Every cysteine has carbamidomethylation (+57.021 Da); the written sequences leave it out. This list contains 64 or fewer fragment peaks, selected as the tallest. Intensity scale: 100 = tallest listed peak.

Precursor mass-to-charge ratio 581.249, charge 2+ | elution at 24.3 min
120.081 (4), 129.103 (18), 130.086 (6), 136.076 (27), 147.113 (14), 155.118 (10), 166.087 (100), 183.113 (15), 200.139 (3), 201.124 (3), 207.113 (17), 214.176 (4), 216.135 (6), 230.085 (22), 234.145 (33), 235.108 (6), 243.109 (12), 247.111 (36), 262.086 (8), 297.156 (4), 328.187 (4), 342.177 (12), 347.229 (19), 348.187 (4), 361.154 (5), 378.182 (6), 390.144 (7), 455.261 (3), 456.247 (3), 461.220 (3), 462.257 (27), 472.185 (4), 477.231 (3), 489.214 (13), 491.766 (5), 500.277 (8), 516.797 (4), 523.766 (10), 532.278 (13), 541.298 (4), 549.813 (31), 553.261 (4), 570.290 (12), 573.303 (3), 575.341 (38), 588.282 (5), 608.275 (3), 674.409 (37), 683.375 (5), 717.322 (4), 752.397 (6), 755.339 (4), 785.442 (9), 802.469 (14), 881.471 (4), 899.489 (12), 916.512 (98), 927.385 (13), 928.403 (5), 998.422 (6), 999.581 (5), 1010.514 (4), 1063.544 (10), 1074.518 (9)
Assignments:
y1 +K 147.113
y3 +SN 348.187
y4 +E 477.231
y5 +M 608.275
y6 +F 755.339
y8 +GD 927.385
y9 +A 998.422
b2 +YA 235.108
y1-18 129.103
y1-17 130.086
a2 207.113
F immonium 120.081
Y immonium 136.076
Sequence: YAGDFMESNK, 85%; else none of these, 15%
PTMs: none
Calculated mass: 1160.4808 Da
Cleavages seen: 7 of 9
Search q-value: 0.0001
Source protein: ferroxidase (hephl1a, X1WD76)
Residues: 948-957
Order not fixed by the main ion series: G3-D4, S8-N9
Probable co-eluting peptide: VM[+15.9949]NQVLDISK, charge 2, m/z 581.81; its peaks: y2 234.145, b2 247.111, y3 347.229, b3 361.154, y4 462.257, b4 489.214, y5 575.341, b5 588.282, y6 674.409, y7 802.469, y8 916.512, y9 1063.544

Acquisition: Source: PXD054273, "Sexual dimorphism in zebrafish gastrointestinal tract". The sample derives from Danio rerio. Recorded for this sample: material: gastrointestinal tract. Peptides were produced with trypsin as the protease. Precursors were fragmented using HCD; instrument: Q Exactive HF.